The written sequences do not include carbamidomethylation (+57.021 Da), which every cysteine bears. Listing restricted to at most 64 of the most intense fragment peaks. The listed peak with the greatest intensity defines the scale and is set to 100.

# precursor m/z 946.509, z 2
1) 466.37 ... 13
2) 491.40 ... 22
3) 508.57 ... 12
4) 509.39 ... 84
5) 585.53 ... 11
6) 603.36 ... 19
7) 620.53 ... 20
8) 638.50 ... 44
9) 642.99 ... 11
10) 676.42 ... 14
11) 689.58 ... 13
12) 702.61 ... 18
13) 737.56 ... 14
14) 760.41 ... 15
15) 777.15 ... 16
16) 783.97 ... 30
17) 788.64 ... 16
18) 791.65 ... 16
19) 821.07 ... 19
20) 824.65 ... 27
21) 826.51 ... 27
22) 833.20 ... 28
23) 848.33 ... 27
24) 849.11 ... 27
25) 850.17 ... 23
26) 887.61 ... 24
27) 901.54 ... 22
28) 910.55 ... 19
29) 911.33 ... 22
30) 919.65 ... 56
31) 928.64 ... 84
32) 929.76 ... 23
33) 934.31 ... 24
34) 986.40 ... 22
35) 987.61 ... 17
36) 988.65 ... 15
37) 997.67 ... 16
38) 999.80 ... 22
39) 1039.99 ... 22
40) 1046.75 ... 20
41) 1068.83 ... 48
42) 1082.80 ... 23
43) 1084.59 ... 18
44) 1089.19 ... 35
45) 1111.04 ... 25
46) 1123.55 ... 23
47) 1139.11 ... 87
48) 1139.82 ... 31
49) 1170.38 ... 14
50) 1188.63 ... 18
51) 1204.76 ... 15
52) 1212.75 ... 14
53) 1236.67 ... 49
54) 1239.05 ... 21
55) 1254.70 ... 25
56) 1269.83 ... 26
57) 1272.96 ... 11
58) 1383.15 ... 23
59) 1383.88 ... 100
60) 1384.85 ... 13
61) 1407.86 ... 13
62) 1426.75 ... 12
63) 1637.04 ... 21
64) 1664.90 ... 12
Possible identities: {"AIEIAEQALESVEPGVTK[+8.0142]": "50%"}
Precursor neutral mass: 1891.003 Da
Assignments: 491.40 is y5-H2O, 509.39 is y5, 620.53 is y6-H2O, 638.50 is y6, 737.56 is y7, 824.65 is y8, 826.51 is b8, 911.33 is y17^2, 1068.83 is b10, 1236.67 is b12-H2O, 1254.70 is b12, 1383.88 is b13, 1384.85 is b13 M+1, 1637.04 is b16

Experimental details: Species sampled: Staphylococcus aureus subsp. aureus str. Newman. Conditions of this sample: strain: Newman; material: cells; medium: chemically defined medium without methionine; treatment: methionine addition after methionine deprivation; dose: 10 mM methionine. Proteolysis was carried out with trypsin. Expect fragment mass errors of up to 0.5 m/z.